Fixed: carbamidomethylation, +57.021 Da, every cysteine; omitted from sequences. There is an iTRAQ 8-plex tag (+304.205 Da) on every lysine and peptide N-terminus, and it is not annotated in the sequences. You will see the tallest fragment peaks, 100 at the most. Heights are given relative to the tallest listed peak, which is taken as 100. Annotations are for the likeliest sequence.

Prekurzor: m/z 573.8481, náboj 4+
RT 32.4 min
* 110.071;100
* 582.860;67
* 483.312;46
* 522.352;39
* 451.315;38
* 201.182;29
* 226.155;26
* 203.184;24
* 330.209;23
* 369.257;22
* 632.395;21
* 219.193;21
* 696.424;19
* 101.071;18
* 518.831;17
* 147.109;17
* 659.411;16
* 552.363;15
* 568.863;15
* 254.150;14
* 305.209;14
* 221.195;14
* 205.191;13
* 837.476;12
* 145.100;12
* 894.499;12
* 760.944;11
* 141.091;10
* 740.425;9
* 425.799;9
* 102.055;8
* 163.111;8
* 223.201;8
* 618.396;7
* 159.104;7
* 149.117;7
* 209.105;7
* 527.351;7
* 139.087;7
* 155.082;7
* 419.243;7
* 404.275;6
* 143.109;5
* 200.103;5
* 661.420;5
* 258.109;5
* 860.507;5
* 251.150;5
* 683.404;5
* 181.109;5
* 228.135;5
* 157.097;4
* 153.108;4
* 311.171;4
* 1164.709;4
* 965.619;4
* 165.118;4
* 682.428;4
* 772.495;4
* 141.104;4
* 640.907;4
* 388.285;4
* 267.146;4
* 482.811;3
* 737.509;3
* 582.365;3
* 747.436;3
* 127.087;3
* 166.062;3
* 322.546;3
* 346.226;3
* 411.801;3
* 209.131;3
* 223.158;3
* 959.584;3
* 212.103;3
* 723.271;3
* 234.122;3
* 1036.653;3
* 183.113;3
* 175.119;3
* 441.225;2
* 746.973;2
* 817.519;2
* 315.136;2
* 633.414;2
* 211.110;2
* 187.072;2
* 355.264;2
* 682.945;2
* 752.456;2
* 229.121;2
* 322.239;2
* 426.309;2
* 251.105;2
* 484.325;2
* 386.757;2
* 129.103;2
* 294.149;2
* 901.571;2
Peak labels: 101.071 Q immonium; 102.055 E immonium; 110.071 H immonium; 187.072 DA internal; 200.103 AQ internal; 228.135 QV internal; 251.150 LH internal; 258.109 QE internal; 305.209 intact tag; 330.209 y(3)²⁺; 369.257 b(1)²⁺; 425.799 b(2)²⁺; 451.315 y(1); 483.312 b(3)²⁺; 518.831 b(4)²⁺; 522.352 y(2); 582.860 b(5)²⁺; 632.395 b(6)²⁺; 659.411 y(3); 696.424 b(7)²⁺; 737.509 b(1); 760.944 b(8)²⁺; 772.495 y(4); 965.619 b(3); 1036.653 b(4); 1164.709 b(5)
Proposed sequence: KLDAQVQELHAK
Conf.: near certain, 99%
PTMs: only the fixed ones
Chemical formula: C81[13C]21H174N27[15N]3O28
Error: -4.2 ppm
Intensity explained: 52%
Bonds covered: 11 of 11
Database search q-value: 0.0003
Observed mass: 2291.363 Da

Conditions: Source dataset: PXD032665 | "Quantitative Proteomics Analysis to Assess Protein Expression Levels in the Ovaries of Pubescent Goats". The sample analysed here came from Capra hircus. Conditions of this sample: strain: Anhui white goat; material: ovary; itraq mix: prepubertal and pubertal ovaries. Digestion: trypsin. These spectra were measured on Q Exactive HF.